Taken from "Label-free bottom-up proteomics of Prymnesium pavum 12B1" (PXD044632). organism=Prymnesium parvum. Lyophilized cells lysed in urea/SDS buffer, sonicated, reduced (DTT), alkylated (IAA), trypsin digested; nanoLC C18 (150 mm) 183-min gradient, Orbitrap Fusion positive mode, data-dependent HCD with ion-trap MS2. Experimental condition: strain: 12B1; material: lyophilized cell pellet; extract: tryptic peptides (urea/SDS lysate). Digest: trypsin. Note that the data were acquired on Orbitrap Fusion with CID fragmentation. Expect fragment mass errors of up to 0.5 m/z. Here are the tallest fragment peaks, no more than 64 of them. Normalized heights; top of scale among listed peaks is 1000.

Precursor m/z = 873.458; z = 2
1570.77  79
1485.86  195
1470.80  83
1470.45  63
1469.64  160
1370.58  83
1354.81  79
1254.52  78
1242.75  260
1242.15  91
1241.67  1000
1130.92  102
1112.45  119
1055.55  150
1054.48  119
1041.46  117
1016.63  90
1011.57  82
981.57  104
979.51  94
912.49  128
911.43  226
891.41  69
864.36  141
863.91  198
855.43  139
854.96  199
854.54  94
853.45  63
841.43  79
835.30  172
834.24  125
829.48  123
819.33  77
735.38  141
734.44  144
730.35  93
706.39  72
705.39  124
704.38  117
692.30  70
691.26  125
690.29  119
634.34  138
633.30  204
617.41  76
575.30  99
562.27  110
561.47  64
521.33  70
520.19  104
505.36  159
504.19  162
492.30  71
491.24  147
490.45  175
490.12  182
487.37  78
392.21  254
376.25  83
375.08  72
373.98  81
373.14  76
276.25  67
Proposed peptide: LMM[Oxidation]LPSDIVLIQDNK 0.55; else LM[Oxidation]MLPSDIVLIQDNK 0.45
These differ only in where the modification sits.
Protein: Cytochrome c peroxidase, mitochondrial (AB1Y20_011687, A0AB34IJ87); Position in protein: 263-277; Organism: Prymnesium parvum
What each peak is for the leading candidate:
376.25,y3
392.21,b3
487.37,b4-H2O
504.19,y4
617.41,y5
730.35,y6
829.48,y7
864.36,parent-H2O^2
1016.63,b9
1241.67,y11
1242.75,b11
1354.81,y12
1485.86,b13